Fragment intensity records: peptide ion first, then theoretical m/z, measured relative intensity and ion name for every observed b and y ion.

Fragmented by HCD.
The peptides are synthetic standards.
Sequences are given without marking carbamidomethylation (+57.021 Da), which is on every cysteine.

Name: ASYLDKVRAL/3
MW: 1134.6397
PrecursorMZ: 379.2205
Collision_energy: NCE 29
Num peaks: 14
132.102 22 y1+
159.076 11 b2+
203.139 3 y2+
293.705 10 y5++
351.219 22 y6++
359.240 15 y3+
407.761 46 y7++
458.309 35 y4+
467.261 3 b8++
489.293 50 y8++
532.809 70 y9++
586.404 40 y5+
701.430 100 y6+
814.515 53 y7+

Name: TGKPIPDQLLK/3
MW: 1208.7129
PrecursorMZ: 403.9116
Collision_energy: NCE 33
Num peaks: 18
147.113 56 y1+
159.076 9 b2+
187.144 1 y3++
260.197 41 y2+
287.171 22 b3+
297.684 3 b6++
357.213 38 y6++
373.281 24 y3+
384.224 26 b4+
462.282 3 y8++
497.308 69 b5+
501.340 25 y4+
616.366 56 y5+
709.388 4 b7+
713.419 100 y6+
826.503 3 y7+
837.446 6 b8+
923.556 16 y8+

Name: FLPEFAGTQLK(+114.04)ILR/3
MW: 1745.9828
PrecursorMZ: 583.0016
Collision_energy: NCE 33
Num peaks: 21
175.119 32 y1+
261.160 38 b2+
288.203 33 y2+
322.216 7 y4++
378.758 13 y5++
401.287 51 y3+
442.787 4 y6++
493.311 4 y7++
521.822 8 y8++
557.341 7 y9++
630.875 25 y10++
643.425 73 y4+
695.396 6 y11++
743.922 100 y12++
756.509 55 y5+
884.568 32 y6+
985.615 22 y7+
1042.637 81 y8+
1113.674 54 y9+
1260.742 54 y10+
1389.785 11 y11+

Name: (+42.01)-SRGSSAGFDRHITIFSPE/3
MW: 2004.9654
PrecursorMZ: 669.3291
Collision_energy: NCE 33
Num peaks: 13
148.060 3 y1+
245.113 100 y2+
286.151 2 b2+
332.145 14 y3+
532.249 4 b10++
600.779 12 b11++
645.295 2 b7+
657.321 6 b12++
707.845 14 b13++
764.387 15 b14++
837.921 14 b15++
881.437 17 b16++
907.390 8 b9+

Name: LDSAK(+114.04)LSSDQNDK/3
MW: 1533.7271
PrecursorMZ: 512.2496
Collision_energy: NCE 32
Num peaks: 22
147.113 9 y1+
229.118 38 b2+
262.140 8 y2+
310.138 1 y5++
315.166 3 b5++
316.150 5 b3+
353.654 2 y6++
376.183 15 y3+
387.187 2 b4+
415.224 1 b7++
504.241 18 y4+
574.781 21 y9++
610.299 5 y10++
619.268 25 y5+
629.325 17 b5+
653.815 9 y11++
706.300 51 y6+
711.329 8 y12++
742.409 4 b6+
793.332 100 y7+
906.416 63 y8+
1148.554 6 y9+

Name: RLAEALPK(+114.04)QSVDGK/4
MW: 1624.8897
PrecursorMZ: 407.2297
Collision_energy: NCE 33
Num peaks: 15
147.113 10 y1+
204.134 37 y2+
270.192 4 b2+
319.161 17 y3+
341.230 10 b3+
418.230 3 y4+
438.233 2 y7++
470.272 60 b4+
486.759 59 y8++
505.262 9 y5+
541.309 100 b5+
633.320 6 y6+
654.393 9 b6+
875.458 5 y7+
972.511 2 y8+

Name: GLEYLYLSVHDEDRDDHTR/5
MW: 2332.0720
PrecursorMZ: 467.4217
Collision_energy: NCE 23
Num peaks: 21
171.113 17 b2+
300.155 9 b3+
400.194 2 y6++
413.226 6 y3+
432.517 16 y10+++
457.707 4 y7++
463.219 6 b4+
465.540 8 y11+++
494.550 61 y12+++
522.229 2 y8++
532.245 96 y13+++
576.303 7 b5+
579.742 7 y9++
586.599 100 y14+++
624.294 27 y15+++
648.272 17 y10++
697.806 6 y11++
739.366 3 b6+
741.322 33 y12++
797.864 10 y13++
879.396 1 y14++

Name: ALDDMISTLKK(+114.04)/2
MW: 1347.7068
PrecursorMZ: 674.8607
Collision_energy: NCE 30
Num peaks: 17
185.128 27 b2+
261.156 15 y1+
300.155 14 b3+
389.251 31 y2+
415.182 23 b4+
502.335 15 y3+
546.223 25 b5+
582.800 1 y9++
603.382 18 y4+
639.342 1 y10++
659.307 6 b6+
690.414 100 y5+
746.339 1 b7+
803.499 49 y6+
934.539 18 y7+
1049.566 17 y8+
1164.593 36 y9+

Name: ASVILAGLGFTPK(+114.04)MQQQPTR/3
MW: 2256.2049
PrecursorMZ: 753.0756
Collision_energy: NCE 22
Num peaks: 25
175.119 3 y1+
258.145 11 b3+
371.229 25 b4+
373.219 8 y3+
484.313 15 b5+
501.278 4 y4+
555.350 12 b6+
612.372 8 b7+
614.317 42 y9++
629.337 3 y5+
664.841 16 y10++
725.456 8 b8+
738.375 16 y11++
757.395 4 y6+
766.886 56 y12++
782.477 3 b9+
823.428 19 y13++
851.938 100 y14++
887.457 95 y15++
943.999 74 y16++
1000.541 27 y17++
1030.593 3 b11+
1050.075 4 y18++
1227.626 10 y9+
1328.674 3 y10+

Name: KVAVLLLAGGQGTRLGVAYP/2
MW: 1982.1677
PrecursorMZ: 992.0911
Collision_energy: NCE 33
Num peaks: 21
116.071 20 y1+
228.171 9 b2+
279.134 16 y2+
299.208 19 b3+
398.276 28 b4+
511.360 44 b5+
624.444 42 b6+
737.528 21 b7+
767.975 9 b16++
808.565 19 b8+
817.509 11 b17++
853.028 20 b18++
933.515 13 y9+
934.559 17 b19++
1061.574 9 y10+
1118.595 21 y11+
1175.617 99 y12+
1246.654 100 y13+
1359.738 49 y14+
1472.822 27 y15+
1585.906 13 y16+

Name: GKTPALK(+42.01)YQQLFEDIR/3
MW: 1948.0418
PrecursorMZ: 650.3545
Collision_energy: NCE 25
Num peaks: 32
175.119 5 y1+
186.124 19 b2+
287.171 11 b3+
288.203 5 y2+
340.174 3 y5++
369.729 12 b7++
396.716 3 y6++
403.230 9 y3+
451.261 3 b8++
455.261 4 b5+
460.745 3 y7++
515.290 13 b9++
524.775 5 y8++
532.273 34 y4+
568.345 16 b6+
579.319 26 b10++
606.306 9 y9++
635.861 18 b11++
679.341 100 y5+
691.359 20 y10++
709.396 3 b12++
738.451 25 b7+
747.901 5 y11++
792.425 58 y6+
831.946 36 y13++
882.470 16 y14++
901.514 11 b8+
920.484 45 y7+
1029.573 11 b9+
1048.542 12 y8+
1157.631 11 b10+
1211.605 13 y9+

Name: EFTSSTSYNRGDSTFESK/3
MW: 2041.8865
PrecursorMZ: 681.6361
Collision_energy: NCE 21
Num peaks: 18
147.113 3 y1+
234.145 4 y2+
277.118 22 b2+
378.166 7 b3+
465.198 3 b4+
513.746 4 y9++
552.230 1 b5+
570.768 12 y10++
611.304 1 y5+
652.299 28 y11++
695.815 81 y12++
698.336 6 y6+
746.339 99 y13++
789.855 100 y14++
833.371 96 y15++
870.384 4 y8+
883.895 98 y16++
957.429 1 y17++